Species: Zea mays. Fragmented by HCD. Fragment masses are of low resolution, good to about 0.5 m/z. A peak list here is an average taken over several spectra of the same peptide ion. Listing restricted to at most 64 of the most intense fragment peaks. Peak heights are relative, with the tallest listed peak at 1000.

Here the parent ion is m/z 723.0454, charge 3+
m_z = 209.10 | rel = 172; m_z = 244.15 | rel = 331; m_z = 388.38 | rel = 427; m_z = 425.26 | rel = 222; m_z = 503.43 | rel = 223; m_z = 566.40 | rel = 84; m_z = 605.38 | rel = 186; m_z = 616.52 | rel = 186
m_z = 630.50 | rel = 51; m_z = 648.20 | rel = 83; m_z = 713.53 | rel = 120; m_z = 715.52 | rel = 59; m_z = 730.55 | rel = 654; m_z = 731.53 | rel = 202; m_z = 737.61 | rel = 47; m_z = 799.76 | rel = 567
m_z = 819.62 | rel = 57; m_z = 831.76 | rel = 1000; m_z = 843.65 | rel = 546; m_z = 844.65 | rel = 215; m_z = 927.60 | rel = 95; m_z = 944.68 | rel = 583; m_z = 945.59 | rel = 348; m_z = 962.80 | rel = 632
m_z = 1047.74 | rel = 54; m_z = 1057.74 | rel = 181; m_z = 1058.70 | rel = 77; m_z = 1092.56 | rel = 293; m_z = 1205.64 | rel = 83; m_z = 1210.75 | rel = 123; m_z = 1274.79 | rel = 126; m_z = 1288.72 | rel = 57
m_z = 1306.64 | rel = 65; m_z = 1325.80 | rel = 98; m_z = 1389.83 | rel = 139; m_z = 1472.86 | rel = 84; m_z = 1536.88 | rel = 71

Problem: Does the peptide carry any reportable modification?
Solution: Yes. Modification entry: oxidation on M9.

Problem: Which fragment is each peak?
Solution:
m/z 388.38: y3
m/z 503.43: y4
m/z 616.52: y5
m/z 730.55: y6
m/z 843.65: y7
m/z 944.68: y8
m/z 1057.74: y9
m/z 831.76: y14++
m/z 962.80: y16++
m/z 244.15: b2
m/z 713.53: y6-NH3
m/z 927.60: y8-NH3
m/z 1092.56: b9-H2O
m/z 1205.64: b10-H2O
m/z 1306.64: b11-H2O
m/z 731.53: y6 M+1
m/z 844.65: y7 M+1
m/z 945.59: y8 M+1
m/z 1058.70: y9 M+1

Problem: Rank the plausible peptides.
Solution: {"ENFDFRPGM[Oxidation]ITINLDLKK": "near certain"}

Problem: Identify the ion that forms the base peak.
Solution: m/z 831.76 is identified as y14++, representing the last 14 residues (FRPGMITINLDLKK), charge 2+.

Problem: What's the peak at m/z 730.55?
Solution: Identity of m/z 730.55: y6 - the last 6 residues (NLDLKK), charge 1+.